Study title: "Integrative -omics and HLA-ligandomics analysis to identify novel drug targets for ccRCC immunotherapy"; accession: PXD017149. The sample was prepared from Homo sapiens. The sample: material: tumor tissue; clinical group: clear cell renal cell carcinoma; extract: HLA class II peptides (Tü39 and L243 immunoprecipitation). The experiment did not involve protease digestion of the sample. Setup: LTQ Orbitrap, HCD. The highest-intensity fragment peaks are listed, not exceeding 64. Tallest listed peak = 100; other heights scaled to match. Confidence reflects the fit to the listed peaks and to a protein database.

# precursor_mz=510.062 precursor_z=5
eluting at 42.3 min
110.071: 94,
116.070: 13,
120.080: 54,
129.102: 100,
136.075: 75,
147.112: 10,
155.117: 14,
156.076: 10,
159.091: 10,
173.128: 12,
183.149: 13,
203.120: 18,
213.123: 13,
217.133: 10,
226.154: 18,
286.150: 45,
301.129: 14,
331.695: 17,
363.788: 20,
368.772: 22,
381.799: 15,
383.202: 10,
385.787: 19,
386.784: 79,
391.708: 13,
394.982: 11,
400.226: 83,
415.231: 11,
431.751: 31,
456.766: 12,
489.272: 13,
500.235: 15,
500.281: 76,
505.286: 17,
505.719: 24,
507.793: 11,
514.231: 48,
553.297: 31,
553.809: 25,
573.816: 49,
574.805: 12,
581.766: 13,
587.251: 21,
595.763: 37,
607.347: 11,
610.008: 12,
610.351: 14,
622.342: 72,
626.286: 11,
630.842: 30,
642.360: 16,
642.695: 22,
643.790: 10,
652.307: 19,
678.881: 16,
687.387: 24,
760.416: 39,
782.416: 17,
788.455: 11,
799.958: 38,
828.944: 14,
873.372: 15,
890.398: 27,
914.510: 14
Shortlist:
- REPQDTYHYLPFSLPHRRPH	firm
Modifications: none
Calculated monoisotopic mass: 2545.2727 Da
Matched intensity: 54%
Bonds covered: 12 of 19
Taxon: Homo sapiens
Stretches of unproven order: R1-E2, Q4-D5, T6-Y7, P15-P19
Fragment assignments: 156.076 (y1) | 400.226 (y6^2) | 456.766 (y7^2) | 500.281 (y8^2) | 573.816 (y9^2) | 622.342 (y10^2) | 415.231 (y10^3) | 678.881 (y11^2) | 760.416 (y12^2) | 828.944 (y13^2) | 286.150 (b2) | 383.202 (b3) | 626.286 (b5) | 890.398 (b7) | 514.231 (b8^2) | 595.763 (b9^2) | 652.307 (b10^2) | 782.416 (y6-NH3) | 391.708 (y6-NH3^2) | 873.372 (b7-NH3) | 505.719 (b8-NH3^2) | 587.251 (b9-NH3^2) | 643.790 (b10-NH3^2) | 301.129 (int. YH) | 110.071 (imm H) | 120.080 (imm F) | 136.075 (imm Y)